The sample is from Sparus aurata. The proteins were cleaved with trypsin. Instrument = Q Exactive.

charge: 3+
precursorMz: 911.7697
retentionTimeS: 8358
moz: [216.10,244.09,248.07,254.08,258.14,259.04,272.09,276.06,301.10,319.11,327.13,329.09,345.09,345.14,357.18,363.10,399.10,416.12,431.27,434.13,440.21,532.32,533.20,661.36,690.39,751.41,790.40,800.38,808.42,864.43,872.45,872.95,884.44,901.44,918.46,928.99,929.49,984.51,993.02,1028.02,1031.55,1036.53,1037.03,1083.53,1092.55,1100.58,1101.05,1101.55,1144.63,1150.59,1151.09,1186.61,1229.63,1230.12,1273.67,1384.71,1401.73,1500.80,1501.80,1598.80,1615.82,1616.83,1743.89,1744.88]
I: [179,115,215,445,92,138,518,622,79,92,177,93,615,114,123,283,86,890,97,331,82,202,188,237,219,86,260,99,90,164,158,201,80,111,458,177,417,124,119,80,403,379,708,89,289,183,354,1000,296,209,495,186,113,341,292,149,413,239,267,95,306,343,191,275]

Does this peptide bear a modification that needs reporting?
Yes; carbamidomethylation on C2.

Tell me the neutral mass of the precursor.
With 1.00728 as the proton mass, (m/z − 1.00728) × 3 = 2732.287 Da.

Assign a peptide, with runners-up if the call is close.
DC[+57.0215]SAVESQLQDVQELLQEETRQK
Assignment confidence: high

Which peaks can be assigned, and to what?
216.10 = internal SQ, 244.09 = internal QD, 248.07 = a(2), 258.14 = y(2)-NH3, 276.06 = b(2), 301.10 = internal C[+57.0215]SA-H2O, 319.11 = internal C[+57.0215]SA, 327.13 = internal ESQ-H2O, 345.09 = b(3)-H2O, 345.14 = internal ESQ, 357.18 = internal LQD, 363.10 = b(3), 416.12 = b(4)-H2O, 431.27 = y(3), 434.13 = b(4), 532.32 = y(4), 533.20 = b(5), 661.36 = y(5), 790.40 = y(6), 808.42 = y(13)++, 872.45 = y(14)++, 872.95 = y(14)++ M+1, 901.44 = y(7)-NH3, 918.46 = y(7), 928.99 = y(15)++, 984.51 = y(16)-NH3++, 993.02 = y(16)++, 1028.02 = y(17)-NH3++, 1031.55 = y(8), 1036.53 = y(17)++, 1037.03 = y(17)++ M+1, 1092.55 = y(18)-NH3++, 1101.05 = y(18)++, 1144.63 = y(9), 1150.59 = y(19)++, 1151.09 = y(19)++ M+1, 1229.63 = y(21)++, 1273.67 = y(10), 1384.71 = y(11)-NH3, 1401.73 = y(11), 1500.80 = y(12), 1501.80 = y(12) M+1, 1598.80 = y(13)-NH3, 1615.82 = y(13), 1616.83 = y(13) M+1, 1743.89 = y(14), 1744.88 = y(14) M+1

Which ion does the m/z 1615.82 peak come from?
m/z 1615.82 = y(13); the last 13 residues (DVQELLQEETRQK), charge 1+.

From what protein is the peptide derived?
Myosin-9 (MYH9, A0A671YF00), residues 1314 to 1336.

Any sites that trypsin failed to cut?
Uncut after R21; total 1.

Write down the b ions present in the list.
b2, b3, b4 and b5.